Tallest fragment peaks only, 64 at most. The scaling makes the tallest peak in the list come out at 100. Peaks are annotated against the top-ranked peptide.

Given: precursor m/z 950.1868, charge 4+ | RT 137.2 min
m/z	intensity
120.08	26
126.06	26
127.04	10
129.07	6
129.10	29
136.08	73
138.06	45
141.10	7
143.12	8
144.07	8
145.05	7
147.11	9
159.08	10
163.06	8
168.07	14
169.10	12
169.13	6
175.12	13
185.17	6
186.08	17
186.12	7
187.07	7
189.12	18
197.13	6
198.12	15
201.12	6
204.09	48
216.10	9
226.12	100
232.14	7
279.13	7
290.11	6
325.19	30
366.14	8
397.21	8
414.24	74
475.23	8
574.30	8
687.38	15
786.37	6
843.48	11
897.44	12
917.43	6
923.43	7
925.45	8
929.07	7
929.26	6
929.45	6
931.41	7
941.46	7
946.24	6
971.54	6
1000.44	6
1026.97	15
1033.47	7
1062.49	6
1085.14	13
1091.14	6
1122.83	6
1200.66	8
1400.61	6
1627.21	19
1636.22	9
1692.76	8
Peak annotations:
189.12  y2
414.24  y4
1400.61  b13
1636.22  b30(2+)
1091.14  b30(3+)
1692.76  b31(2+)
397.21  y4-NH3
1033.47  y19-NH3(2+)
290.11  b3-H2O
931.41  b17-NH3(2+)
1627.21  b30-H2O(2+)
325.19  internal-PQV
120.08  F immonium
136.08  Y immonium
Possible peptides:
#1 GSYSYTNTDGKPETITYFADETGYHAQGESIPQVA: weak, 60%

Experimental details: Sample: Bombyx mori. The sample: extract: HILIC glycopeptide enrichment, trypsin in-solution digest. Enzymatic digestion was performed using trypsin. Spectra from Q Exactive HF, fragmentation method HCD.